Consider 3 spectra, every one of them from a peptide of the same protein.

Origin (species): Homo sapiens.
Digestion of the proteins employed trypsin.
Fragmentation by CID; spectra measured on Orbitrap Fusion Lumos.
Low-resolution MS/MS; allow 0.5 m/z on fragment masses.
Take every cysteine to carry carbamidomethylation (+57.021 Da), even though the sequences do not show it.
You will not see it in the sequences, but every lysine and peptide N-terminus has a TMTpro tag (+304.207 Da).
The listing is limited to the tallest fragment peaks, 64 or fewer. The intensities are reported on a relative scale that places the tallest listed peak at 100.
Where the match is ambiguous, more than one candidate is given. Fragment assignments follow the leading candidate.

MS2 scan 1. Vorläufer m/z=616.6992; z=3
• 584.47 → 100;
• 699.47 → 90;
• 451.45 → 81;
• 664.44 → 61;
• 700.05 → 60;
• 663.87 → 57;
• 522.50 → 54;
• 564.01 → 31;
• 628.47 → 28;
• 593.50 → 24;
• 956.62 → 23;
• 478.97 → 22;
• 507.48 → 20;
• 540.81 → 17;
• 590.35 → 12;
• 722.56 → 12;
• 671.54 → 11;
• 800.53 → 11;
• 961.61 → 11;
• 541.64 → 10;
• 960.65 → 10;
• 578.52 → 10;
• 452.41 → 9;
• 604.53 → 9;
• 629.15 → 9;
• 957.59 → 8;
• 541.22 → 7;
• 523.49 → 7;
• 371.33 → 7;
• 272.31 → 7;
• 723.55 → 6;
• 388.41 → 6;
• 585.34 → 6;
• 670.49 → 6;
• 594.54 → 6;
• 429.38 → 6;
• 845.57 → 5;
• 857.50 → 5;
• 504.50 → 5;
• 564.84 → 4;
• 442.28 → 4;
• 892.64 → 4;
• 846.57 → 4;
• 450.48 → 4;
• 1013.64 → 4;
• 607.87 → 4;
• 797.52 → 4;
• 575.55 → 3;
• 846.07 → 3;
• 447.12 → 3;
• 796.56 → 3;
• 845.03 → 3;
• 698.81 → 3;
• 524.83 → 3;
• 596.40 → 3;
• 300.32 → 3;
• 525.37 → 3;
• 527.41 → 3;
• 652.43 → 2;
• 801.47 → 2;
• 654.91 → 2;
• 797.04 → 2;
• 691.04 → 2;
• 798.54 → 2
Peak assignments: [(429.38, "b6++"), (447.12, "y6++"), (451.45, "y1"), (452.41, "y1 M+1"), (478.97, "b7++"), (504.50, "y2-H2O"), (507.48, "b8++"), (522.50, "y2"), (523.49, "y2 M+1"), (564.01, "b9++"), (593.50, "y3"), (594.54, "y3 M+1"), (604.53, "b3"), (628.47, "b10++"), (663.87, "b11++"), (699.47, "b12++"), (722.56, "y4"), (723.55, "y4 M+1"), (800.53, "b5"), (801.47, "b5 M+1"), (857.50, "b6"), (892.64, "y6"), (956.62, "b7"), (957.59, "b7 M+1"), (1013.64, "b8")]
Candidate: GNQPVGVGLEAAK
Estimated probability: 0.99

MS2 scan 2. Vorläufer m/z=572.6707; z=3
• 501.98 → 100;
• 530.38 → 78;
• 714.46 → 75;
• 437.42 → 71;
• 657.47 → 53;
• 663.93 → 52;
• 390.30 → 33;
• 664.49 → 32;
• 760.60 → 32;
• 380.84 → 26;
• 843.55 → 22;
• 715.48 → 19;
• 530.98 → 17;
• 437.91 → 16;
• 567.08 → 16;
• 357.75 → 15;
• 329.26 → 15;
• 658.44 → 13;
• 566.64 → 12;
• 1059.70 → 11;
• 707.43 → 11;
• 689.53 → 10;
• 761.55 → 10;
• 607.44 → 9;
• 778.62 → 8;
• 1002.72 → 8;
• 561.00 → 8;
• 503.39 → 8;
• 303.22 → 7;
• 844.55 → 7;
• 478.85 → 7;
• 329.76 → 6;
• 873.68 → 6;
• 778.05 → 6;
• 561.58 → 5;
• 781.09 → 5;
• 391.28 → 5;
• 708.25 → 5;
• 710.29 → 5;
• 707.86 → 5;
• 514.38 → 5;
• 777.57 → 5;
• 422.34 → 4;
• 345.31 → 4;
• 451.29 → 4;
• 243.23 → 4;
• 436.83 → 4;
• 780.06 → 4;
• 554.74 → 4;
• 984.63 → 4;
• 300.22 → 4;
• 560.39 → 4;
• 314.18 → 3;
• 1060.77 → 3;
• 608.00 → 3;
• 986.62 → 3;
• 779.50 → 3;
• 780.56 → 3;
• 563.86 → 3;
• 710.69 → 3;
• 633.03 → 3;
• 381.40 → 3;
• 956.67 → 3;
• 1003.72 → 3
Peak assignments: [(303.22, "y2"), (329.26, "y6++"), (357.75, "y7++"), (380.84, "b5++"), (390.30, "y3"), (391.28, "y3 M+1"), (422.34, "y8++"), (437.42, "b6++"), (478.85, "y9++"), (501.98, "b7++"), (503.39, "y4"), (514.38, "y10++"), (530.38, "b8++"), (560.39, "y5"), (567.08, "p-H2O+++"), (607.44, "b10++"), (657.47, "y6"), (658.44, "y6 M+1"), (663.93, "b11++"), (689.53, "b4"), (707.43, "b12++"), (714.46, "y7"), (715.48, "y7 M+1"), (760.60, "b5"), (761.55, "b5 M+1"), (843.55, "y8"), (844.55, "y8 M+1"), (873.68, "b6"), (956.67, "y9"), (1002.72, "b7"), (1003.72, "b7 M+1"), (1059.70, "b8"), (1060.77, "b8 M+1")]
Candidate: GTLLALEGPGLSQR
Estimated probability: 0.99

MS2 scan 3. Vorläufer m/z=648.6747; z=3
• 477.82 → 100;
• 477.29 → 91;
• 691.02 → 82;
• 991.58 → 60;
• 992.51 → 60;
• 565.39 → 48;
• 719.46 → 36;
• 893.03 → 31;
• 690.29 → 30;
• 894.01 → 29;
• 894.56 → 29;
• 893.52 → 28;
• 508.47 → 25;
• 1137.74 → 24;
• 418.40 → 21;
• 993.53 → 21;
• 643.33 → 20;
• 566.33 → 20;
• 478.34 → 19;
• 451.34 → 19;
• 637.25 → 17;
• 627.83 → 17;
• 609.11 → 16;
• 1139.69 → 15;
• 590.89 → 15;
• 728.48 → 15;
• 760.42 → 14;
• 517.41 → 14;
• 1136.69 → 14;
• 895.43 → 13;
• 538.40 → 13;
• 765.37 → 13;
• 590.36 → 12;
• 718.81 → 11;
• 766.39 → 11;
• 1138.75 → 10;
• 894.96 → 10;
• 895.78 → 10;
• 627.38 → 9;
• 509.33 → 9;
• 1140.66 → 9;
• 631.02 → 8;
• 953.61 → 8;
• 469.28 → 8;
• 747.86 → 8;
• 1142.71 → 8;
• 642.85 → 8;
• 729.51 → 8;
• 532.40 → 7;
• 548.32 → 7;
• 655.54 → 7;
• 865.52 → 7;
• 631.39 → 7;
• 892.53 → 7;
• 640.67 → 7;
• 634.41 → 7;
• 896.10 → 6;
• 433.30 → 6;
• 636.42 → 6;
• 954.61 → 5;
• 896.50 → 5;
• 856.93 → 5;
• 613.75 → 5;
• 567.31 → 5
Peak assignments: [(433.30, "y1-H2O"), (451.34, "y1"), (477.29, "y6++"), (508.47, "y2"), (509.33, "y2 M+1"), (548.32, "y3-NH3"), (565.39, "y3"), (566.33, "y3 M+1"), (590.36, "y8++"), (609.11, "b8++"), (642.85, "p-H2O+++"), (690.29, "b9++"), (691.02, "y10++"), (718.81, "b10++"), (728.48, "y4"), (729.51, "y4 M+1"), (765.37, "b4"), (953.61, "y6"), (954.61, "y6 M+1"), (991.58, "b6")]
Candidate: VCNSPEPQYGGK
Estimated probability: 0.99

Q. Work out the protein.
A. Thrombospondin-2 (THBS2, P35442).

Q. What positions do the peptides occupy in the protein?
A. GTLLALEGPGLSQR (98-111), VCNSPEPQYGGK (520-531), GNQPVGVGLEAAK (628-640).

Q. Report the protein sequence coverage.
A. The peptides include 39 of the 1172 residues of the protein (3%).